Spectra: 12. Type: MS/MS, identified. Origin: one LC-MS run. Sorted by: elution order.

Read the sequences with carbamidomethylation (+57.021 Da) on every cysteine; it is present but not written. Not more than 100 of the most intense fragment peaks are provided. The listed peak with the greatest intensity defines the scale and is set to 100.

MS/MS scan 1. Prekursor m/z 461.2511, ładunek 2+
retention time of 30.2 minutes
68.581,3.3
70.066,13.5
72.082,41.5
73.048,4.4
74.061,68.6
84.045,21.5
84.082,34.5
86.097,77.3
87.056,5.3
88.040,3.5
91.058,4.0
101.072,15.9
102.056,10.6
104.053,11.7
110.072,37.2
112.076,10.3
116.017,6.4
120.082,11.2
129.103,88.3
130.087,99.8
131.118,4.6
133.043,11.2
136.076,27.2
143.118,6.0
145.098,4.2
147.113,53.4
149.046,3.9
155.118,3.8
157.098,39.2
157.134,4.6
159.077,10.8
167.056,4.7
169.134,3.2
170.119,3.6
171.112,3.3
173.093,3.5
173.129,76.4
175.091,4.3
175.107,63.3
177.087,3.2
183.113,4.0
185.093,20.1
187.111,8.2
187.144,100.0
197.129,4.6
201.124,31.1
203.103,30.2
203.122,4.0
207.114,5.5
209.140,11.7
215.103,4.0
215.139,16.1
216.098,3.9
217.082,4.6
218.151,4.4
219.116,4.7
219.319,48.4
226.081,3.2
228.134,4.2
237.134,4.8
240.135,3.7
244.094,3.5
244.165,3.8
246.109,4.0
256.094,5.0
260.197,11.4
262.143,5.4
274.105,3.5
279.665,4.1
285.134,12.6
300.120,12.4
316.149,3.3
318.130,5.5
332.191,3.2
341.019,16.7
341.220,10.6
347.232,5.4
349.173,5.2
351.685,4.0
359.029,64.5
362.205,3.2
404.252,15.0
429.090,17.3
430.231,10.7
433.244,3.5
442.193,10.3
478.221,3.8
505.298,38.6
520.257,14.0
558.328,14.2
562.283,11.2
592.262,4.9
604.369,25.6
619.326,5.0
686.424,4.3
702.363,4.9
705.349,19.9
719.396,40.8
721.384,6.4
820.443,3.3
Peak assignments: 72.082 (imm V), 74.061 (a1), 84.045 (imm E-H2O), 84.082 (imm K-NH3), 86.097 (imm L/I), 102.056 (imm E), 129.103 (y1-H2O), 130.087 (y1-NH3), 147.113 (y1), 246.109 (int. TGS), 260.197 (y2), 300.120 (b3-H2O), 316.149 (int. SEV), 318.130 (b3), 347.232 (y3), 404.252 (y4), 505.298 (y5), 604.369 (y6), 820.443 (y8)
Peptide matches:
- TSEVTGSLK | 90%

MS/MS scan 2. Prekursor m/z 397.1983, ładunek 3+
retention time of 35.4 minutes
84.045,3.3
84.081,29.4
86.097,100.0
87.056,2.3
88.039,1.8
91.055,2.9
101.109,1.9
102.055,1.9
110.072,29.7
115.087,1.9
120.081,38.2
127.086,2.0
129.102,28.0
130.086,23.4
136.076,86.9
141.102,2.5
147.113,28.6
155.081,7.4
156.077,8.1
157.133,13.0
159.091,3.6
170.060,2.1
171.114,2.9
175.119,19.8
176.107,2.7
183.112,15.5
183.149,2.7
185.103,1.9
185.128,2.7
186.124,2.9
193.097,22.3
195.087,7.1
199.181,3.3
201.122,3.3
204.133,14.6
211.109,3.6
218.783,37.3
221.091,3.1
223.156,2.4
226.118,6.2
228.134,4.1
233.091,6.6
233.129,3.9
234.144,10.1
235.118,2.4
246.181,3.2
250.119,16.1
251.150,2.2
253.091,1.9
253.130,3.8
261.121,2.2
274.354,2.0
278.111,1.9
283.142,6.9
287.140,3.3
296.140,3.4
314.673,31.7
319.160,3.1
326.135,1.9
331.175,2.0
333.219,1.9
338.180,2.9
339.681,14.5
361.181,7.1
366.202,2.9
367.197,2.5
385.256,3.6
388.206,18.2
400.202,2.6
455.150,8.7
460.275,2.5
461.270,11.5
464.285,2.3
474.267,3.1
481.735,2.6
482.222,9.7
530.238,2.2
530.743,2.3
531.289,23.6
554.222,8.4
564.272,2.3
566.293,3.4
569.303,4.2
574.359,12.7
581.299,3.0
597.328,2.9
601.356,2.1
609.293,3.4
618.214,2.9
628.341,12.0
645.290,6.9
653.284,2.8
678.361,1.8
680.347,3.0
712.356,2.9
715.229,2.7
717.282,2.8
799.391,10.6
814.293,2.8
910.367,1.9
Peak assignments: 84.081 (imm K-NH3), 86.097 (imm L/I), 87.056 (imm N), 88.039 (imm D), 101.109 (imm K), 110.072 (imm H), 129.102 (y1-H2O), 130.086 (y1-NH3), 136.076 (imm Y), 147.113 (y1), 211.109 (b2-NH3), 228.134 (b2), 246.181 (y2), 400.202 (y7^2+), 455.150 (int. SDHD), 460.275 (y4), 481.735 (y8^2+), 530.238 (y9-NH3^2+), 530.743 (y9-NH3^2+ 13C), 597.328 (y5), 712.356 (y6), 799.391 (y7)
Peptide matches:
- LNYSDHDVVK | 99%

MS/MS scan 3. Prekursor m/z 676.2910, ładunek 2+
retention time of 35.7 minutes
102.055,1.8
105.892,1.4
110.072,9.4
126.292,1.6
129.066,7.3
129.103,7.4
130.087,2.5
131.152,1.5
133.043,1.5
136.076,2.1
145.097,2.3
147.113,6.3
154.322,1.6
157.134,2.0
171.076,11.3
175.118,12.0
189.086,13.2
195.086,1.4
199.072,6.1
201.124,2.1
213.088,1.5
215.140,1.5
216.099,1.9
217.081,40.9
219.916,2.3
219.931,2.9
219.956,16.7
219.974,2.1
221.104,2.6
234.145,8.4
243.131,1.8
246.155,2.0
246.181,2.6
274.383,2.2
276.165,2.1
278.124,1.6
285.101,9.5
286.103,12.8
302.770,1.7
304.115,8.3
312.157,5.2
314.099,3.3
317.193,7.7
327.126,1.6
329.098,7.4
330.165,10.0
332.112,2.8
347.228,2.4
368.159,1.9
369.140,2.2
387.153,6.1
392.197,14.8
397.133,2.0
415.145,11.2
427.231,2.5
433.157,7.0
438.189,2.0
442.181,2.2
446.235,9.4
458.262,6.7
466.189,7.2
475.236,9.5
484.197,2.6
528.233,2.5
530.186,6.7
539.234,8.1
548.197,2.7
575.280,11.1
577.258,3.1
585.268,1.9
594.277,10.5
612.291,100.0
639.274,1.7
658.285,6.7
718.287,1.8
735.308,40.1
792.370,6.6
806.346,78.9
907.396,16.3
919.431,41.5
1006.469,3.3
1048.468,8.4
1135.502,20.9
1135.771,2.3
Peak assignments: 102.055 (imm E), 133.043 (imm C(cam)), 175.118 (y1), 189.086 (a2), 199.072 (b2-H2O), 217.081 (b2), 246.155 (y2), 286.103 (b3-H2O), 304.115 (b3), 312.157 (int. SEL-H2O), 317.193 (y3), 330.165 (int. SEL), 368.159 (y6^2+), 415.145 (b4-H2O), 433.157 (b4), 446.235 (y4), 528.233 (b5-H2O), 575.280 (y5), 718.287 (y6-NH3), 735.308 (y6), 806.346 (y7), 919.431 (y8), 1048.468 (y9), 1135.502 (y10)
Peptide matches:
- TDSELACEEAAR | 99%

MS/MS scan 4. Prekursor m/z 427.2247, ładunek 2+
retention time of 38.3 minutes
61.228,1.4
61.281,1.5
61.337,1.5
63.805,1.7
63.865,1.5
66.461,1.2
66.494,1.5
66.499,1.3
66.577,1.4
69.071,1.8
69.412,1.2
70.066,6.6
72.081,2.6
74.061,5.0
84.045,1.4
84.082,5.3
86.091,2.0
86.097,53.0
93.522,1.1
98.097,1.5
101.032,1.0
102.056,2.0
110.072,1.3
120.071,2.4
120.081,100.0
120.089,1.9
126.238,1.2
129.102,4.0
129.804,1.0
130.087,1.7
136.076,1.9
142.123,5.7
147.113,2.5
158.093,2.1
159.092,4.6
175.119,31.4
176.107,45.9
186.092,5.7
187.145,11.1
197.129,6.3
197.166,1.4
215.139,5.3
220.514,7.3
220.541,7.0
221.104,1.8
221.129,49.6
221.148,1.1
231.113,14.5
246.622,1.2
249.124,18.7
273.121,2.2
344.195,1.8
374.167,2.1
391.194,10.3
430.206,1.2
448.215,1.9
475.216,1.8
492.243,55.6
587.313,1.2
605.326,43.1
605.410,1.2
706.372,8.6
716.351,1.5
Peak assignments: 74.061 (imm T), 86.097 (imm L/I), 120.081 (imm F), 158.093 (y1-NH3), 175.119 (y1), 187.145 (int. TI-CO), 197.129 (int. TI-H2O), 215.139 (int. TI), 221.129 (a2), 231.113 (b2-H2O), 246.622 (y4^2+), 249.124 (b2), 273.121 (y2-NH3), 344.195 (b3-H2O), 374.167 (y3-NH3), 391.194 (y3), 475.216 (y4-NH3), 492.243 (y4), 587.313 (y5-H2O), 605.326 (y5), 706.372 (y6)
Peptide matches:
- FTITTDR | 99%

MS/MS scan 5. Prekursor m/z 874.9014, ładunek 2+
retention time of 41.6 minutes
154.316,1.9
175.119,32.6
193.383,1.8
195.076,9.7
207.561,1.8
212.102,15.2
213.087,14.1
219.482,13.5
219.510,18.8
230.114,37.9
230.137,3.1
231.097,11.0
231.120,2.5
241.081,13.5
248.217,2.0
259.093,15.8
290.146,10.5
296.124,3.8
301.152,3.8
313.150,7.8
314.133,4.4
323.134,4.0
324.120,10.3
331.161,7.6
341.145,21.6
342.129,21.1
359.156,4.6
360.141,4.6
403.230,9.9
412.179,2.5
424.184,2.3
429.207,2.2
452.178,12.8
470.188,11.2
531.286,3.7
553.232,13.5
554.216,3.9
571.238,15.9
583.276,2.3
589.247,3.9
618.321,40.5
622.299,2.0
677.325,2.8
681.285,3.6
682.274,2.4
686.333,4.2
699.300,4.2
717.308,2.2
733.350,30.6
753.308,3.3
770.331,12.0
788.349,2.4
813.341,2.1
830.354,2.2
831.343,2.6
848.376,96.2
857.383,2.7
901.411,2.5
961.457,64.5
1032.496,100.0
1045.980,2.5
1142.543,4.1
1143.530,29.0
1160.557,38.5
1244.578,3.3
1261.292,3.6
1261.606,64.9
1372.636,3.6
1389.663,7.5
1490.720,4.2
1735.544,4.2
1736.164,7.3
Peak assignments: 175.119 (y1), 212.102 (int. TQ-H2O), 230.114 (int. TQ), 231.097 (a2), 241.081 (b2-H2O), 259.093 (b2), 290.146 (y2), 301.152 (int. TQA), 313.150 (int. TQT-H2O), 331.161 (int. TQT), 341.145 (int. ETQ-H2O), 342.129 (b3-H2O), 359.156 (int. ETQ), 360.141 (b3), 403.230 (y3), 429.207 (int. QTQA), 470.188 (b4-H2O), 531.286 (y4), 571.238 (b5-H2O), 589.247 (b5), 618.321 (y5), 622.299 (y11-H2O^2+), 686.333 (y12-H2O^2+), 699.300 (b6-H2O), 717.308 (b6), 733.350 (y6), 770.331 (b7-H2O), 788.349 (b7), 831.343 (y7-NH3), 848.376 (y7), 961.457 (y8), 1032.496 (y9), 1142.543 (y10-H2O), 1143.530 (y10-NH3), 1160.557 (y10), 1244.578 (y11-NH3), 1261.606 (y11), 1372.636 (y12-NH3), 1389.663 (y12), 1490.720 (y13)
Peptide matches:
- EETQTQAIDDSQLDR | 99%

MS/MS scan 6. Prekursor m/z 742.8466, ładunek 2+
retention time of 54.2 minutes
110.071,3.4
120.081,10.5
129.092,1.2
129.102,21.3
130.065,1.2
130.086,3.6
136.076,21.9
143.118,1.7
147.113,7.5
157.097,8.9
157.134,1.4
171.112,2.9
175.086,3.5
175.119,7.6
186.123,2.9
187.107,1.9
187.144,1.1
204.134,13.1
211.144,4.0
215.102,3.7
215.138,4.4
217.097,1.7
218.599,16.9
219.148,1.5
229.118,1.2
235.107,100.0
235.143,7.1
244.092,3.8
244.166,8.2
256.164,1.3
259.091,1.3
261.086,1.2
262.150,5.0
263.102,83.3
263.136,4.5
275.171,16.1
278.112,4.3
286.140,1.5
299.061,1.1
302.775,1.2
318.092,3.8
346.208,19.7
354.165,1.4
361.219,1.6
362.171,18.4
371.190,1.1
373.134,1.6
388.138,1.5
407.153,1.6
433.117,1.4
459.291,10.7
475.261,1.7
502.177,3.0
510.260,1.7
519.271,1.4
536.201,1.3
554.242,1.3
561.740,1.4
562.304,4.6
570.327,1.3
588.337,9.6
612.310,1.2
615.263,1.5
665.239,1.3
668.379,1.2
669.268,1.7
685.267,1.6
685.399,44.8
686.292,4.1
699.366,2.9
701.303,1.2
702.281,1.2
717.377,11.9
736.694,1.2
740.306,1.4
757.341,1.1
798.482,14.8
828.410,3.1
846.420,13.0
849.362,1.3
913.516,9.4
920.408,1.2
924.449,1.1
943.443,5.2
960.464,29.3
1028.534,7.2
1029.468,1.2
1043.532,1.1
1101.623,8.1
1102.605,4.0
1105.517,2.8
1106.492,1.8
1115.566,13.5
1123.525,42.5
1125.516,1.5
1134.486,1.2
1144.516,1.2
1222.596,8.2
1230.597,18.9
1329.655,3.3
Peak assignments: 120.081 (imm F), 129.102 (y1-H2O), 130.086 (y1-NH3), 136.076 (imm Y), 147.113 (y1), 186.123 (y2-H2O), 187.107 (y2-NH3), 204.134 (y2), 235.107 (a2), 235.143 (int. VY-CO), 244.092 (int. NE), 256.164 (int. LAA), 259.091 (int. EE), 263.102 (b2), 263.136 (int. VY), 275.171 (y3), 278.112 (int. YN), 346.208 (y4), 362.171 (b3), 373.134 (int. NEE), 388.138 (int. EEE), 407.153 (int. YNE), 459.291 (y5), 502.177 (int. NEEE), 536.201 (int. YNEE), 570.327 (y6-H2O), 588.337 (y6), 699.366 (y7-H2O), 717.377 (y7), 828.410 (y8-H2O), 846.420 (y8), 943.443 (y9-NH3), 960.464 (y9), 1105.517 (y10-H2O), 1106.492 (y10-NH3), 1123.525 (y10), 1222.596 (y11)
Peptide matches:
- DFVYNEEELAAGK | 99%

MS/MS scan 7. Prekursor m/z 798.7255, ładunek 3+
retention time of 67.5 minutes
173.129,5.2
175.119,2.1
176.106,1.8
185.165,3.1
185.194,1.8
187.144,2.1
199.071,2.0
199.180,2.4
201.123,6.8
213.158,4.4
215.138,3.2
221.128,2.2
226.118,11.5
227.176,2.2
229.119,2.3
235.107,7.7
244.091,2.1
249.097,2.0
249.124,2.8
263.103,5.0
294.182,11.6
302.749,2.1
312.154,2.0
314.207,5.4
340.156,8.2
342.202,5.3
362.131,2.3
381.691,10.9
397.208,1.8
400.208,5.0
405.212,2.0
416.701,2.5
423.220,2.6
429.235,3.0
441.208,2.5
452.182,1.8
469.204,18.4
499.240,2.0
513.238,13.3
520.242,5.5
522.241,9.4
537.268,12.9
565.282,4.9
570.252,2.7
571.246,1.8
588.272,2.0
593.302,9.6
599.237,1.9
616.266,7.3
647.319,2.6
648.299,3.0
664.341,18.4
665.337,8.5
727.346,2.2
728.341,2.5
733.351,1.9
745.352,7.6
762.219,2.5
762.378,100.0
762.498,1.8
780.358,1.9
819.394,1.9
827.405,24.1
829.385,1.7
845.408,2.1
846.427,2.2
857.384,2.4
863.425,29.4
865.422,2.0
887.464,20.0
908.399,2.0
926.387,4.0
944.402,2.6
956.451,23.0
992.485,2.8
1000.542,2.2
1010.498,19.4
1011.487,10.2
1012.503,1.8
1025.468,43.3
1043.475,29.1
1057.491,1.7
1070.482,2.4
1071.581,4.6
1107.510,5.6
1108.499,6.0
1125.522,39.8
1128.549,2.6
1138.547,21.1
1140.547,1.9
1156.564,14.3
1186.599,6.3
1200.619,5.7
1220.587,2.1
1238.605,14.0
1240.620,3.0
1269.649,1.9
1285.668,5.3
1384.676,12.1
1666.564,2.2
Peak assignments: 173.129 (int. SL-CO), 185.165 (a2), 199.180 (int. LL-CO), 201.123 (int. SL), 213.158 (b2), 221.128 (int. FT-CO), 226.118 (int. PQ), 227.176 (int. LL), 229.119 (int. LD), 235.107 (int. AY), 244.091 (int. NE), 249.124 (int. FT), 263.103 (int. DF), 294.182 (y2), 314.207 (int. SLL), 342.202 (int. LLD), 381.691 (y6^2+), 405.212 (y3-H2O), 423.220 (y3), 429.235 (int. SLLD), 441.208 (int. TPQN), 469.204 (int. PQNE), 513.238 (b9-H2O^2+), 520.242 (y4-NH3), 522.241 (b9^2+), 537.268 (y4), 593.302 (b5), 647.319 (b6-NH3), 648.299 (y5-NH3), 664.341 (b6), 745.352 (y6-NH3), 762.378 (y6), 827.405 (b7), 845.408 (y7-H2O), 863.425 (y7), 865.422 (b15^2+), 956.451 (b8), 992.485 (y8-H2O), 1010.498 (y8), 1025.468 (b9-H2O), 1043.475 (b9), 1107.510 (y9-H2O), 1108.499 (y9-NH3), 1125.522 (y9), 1138.547 (b10-H2O), 1156.564 (b10), 1220.587 (y10-H2O), 1238.605 (y10), 1269.649 (b11), 1384.676 (b12)
Peptide matches:
- VLQHDAYESLLDFTPQNEFK | 99%

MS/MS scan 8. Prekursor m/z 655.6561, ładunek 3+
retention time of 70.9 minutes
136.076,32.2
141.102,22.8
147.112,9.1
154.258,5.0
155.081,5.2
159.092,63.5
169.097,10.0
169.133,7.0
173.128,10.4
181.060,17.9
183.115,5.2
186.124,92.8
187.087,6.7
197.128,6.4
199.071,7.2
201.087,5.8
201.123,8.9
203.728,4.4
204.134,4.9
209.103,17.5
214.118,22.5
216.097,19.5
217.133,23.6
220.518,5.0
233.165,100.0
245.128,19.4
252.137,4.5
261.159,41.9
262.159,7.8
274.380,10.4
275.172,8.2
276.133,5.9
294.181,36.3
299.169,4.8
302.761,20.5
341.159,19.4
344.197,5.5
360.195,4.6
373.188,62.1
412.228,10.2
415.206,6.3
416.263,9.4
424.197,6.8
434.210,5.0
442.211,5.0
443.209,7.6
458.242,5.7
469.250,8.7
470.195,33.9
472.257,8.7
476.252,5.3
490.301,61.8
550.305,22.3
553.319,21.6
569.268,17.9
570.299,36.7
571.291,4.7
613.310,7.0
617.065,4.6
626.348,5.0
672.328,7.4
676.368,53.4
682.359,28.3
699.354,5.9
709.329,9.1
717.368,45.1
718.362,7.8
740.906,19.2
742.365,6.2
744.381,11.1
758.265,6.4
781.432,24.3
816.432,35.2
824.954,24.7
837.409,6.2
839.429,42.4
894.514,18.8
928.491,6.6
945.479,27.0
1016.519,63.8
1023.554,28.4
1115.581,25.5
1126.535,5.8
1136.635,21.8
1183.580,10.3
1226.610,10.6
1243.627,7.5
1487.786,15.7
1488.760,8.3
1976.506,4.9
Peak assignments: 136.076 (imm Y), 147.112 (y1), 159.092 (imm W), 186.124 (a2), 197.128 (y3^2+), 214.118 (b2), 294.181 (y2), 341.159 (int. PGW), 344.197 (int. PVF), 490.301 (y4), 569.268 (int. PGWEV), 676.368 (y6), 839.429 (y7), 1126.535 (b10), 1183.580 (y10)
Peptide matches:
- NVPGWEVGTWYGEPVFK | 99%

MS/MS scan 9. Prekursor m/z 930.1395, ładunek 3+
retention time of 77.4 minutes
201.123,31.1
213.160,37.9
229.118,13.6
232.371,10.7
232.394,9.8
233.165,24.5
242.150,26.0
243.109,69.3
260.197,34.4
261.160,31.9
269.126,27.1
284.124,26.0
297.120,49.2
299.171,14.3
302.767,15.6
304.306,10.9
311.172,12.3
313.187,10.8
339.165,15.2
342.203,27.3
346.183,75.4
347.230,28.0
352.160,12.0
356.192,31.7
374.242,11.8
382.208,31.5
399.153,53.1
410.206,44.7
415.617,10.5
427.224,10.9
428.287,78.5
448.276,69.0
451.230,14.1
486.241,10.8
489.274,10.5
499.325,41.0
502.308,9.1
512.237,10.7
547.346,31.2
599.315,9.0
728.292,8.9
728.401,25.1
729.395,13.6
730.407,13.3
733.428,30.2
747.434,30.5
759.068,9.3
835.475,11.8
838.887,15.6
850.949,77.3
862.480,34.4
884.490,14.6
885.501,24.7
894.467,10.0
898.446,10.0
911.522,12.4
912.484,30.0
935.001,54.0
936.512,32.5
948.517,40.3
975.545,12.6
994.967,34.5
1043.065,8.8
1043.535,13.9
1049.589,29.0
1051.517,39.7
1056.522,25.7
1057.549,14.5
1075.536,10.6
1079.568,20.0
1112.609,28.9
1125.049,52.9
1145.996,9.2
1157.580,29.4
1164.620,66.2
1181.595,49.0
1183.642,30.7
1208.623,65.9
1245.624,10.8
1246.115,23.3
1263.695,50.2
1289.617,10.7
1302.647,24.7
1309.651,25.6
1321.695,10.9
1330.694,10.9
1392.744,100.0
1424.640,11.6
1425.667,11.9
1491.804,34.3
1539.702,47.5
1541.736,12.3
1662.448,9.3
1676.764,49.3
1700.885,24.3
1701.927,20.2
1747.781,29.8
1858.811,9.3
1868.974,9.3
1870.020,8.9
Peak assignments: 242.150 (int. GAL), 243.109 (int. ANG), 260.197 (y2), 299.171 (b3), 313.187 (int. LQA), 339.165 (b4-NH3), 347.230 (y3), 356.192 (b4), 374.242 (int. LFL), 410.206 (b5-NH3), 427.224 (b5), 448.276 (y4), 547.346 (y5), 733.428 (y6), 838.887 (y14^2+), 948.517 (y8), 994.967 (y17^2+), 1051.517 (y18^2+), 1079.568 (y9), 1125.049 (y19^2+), 1181.595 (y20^2+), 1245.624 (y22^2+), 1246.115 (y22^2+ 13C), 1302.647 (y23^2+), 1309.651 (y11), 1539.702 (y13), 1676.764 (y14), 1747.781 (y15), 1858.811 (y16-NH3)
Peptide matches:
- LANGALFLLQAHDDTEMSQWVTSLK | 99%

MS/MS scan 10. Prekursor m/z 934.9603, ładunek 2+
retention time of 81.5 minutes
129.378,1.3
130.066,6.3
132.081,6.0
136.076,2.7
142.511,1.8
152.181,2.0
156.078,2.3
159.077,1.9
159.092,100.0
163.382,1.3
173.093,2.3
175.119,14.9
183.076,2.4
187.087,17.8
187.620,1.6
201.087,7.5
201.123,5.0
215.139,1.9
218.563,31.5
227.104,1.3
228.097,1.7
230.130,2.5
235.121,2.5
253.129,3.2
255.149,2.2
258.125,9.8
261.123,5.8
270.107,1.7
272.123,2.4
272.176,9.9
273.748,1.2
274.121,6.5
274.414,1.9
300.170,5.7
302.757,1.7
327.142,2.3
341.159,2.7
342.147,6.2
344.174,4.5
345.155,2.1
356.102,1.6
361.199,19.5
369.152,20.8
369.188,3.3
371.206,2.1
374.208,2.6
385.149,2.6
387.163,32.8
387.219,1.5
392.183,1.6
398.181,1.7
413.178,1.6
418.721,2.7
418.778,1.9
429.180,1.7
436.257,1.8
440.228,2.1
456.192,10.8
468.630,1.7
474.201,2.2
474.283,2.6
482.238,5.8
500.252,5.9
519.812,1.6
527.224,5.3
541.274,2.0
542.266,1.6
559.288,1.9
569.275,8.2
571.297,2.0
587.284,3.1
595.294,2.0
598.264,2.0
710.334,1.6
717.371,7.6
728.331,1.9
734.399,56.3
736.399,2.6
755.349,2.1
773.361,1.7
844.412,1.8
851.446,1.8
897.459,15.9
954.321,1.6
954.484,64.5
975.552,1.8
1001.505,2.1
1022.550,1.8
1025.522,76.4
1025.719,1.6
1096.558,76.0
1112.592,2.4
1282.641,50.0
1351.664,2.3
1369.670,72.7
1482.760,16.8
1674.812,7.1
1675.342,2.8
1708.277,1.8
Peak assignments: 136.076 (imm Y), 159.092 (imm W), 173.093 (a2), 175.119 (y1), 183.076 (b2-H2O), 201.087 (b2), 201.123 (int. LS), 230.130 (int. AW-CO), 258.125 (int. AW), 261.123 (int. YP), 272.176 (int. WL-CO), 274.121 (int. SW), 300.170 (int. WL), 344.174 (y2-NH3), 345.155 (int. SWA), 361.199 (y2), 369.152 (b3-H2O), 371.206 (int. AWL), 374.208 (int. PYI), 387.163 (b3), 474.283 (y3), 482.238 (b4-H2O), 500.252 (b4), 559.288 (a5), 569.275 (b5-H2O), 587.284 (b5), 717.371 (y5-NH3), 734.399 (y5), 755.349 (b6-H2O), 773.361 (b6), 897.459 (y6), 954.484 (y7), 1025.522 (y8), 1096.558 (y9), 1282.641 (y10), 1351.664 (y11-H2O), 1369.670 (y11), 1482.760 (y12)
Peptide matches:
- EAWLSWAAGYPYIWR | 99%

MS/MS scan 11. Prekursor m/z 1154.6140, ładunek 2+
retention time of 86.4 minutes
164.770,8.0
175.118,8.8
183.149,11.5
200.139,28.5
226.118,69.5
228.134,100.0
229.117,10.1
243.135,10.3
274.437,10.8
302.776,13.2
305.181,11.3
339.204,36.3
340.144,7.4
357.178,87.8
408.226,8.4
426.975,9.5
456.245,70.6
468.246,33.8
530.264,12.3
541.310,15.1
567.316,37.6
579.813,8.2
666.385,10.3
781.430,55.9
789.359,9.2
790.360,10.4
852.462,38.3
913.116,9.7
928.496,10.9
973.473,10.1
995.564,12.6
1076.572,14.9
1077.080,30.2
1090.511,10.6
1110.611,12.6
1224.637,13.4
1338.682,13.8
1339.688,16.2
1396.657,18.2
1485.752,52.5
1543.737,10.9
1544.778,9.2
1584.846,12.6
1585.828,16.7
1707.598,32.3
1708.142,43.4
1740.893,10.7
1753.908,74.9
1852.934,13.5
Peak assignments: 200.139 (a2), 228.134 (b2), 229.117 (int. EV), 243.135 (int. LE), 340.144 (b3-NH3), 357.178 (b3), 456.245 (b4), 530.264 (int. PLFGD), 781.430 (y6), 852.462 (y7), 1076.572 (y9-NH3), 1224.637 (y10), 1339.688 (y11), 1543.737 (y13), 1753.908 (y15), 1852.934 (y16)
Peptide matches:
- NLEVVPLFGDMQIAPFNYIK | 90%

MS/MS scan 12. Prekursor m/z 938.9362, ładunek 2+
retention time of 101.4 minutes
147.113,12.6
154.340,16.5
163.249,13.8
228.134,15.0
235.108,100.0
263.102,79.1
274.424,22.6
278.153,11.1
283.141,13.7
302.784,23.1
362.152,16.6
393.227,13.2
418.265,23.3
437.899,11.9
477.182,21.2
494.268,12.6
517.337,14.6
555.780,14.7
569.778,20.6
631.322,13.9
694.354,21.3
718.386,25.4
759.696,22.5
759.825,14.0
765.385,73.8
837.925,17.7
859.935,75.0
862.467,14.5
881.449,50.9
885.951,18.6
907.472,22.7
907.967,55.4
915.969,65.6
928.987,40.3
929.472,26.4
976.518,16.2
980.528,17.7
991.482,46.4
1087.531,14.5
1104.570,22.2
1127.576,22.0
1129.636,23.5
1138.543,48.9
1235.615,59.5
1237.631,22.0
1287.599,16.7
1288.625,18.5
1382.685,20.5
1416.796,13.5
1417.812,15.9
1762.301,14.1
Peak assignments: 147.113 (y1), 235.108 (a2), 263.102 (b2), 278.153 (y2), 477.182 (b4-H2O), 862.467 (y7), 976.518 (y8), 1087.531 (y9-NH3), 1104.570 (y9), 1235.615 (y10), 1382.685 (y11)
Peptide matches:
- DFMTFMQNTLQELMK | 99%

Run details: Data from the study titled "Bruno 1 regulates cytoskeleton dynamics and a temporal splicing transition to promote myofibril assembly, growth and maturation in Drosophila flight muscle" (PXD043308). The sample derives from Drosophila melanogaster. The sample: material: flight muscle. Enzyme: trypsin. The instrument was Q Exactive HF, and the fragmentation method was HCD.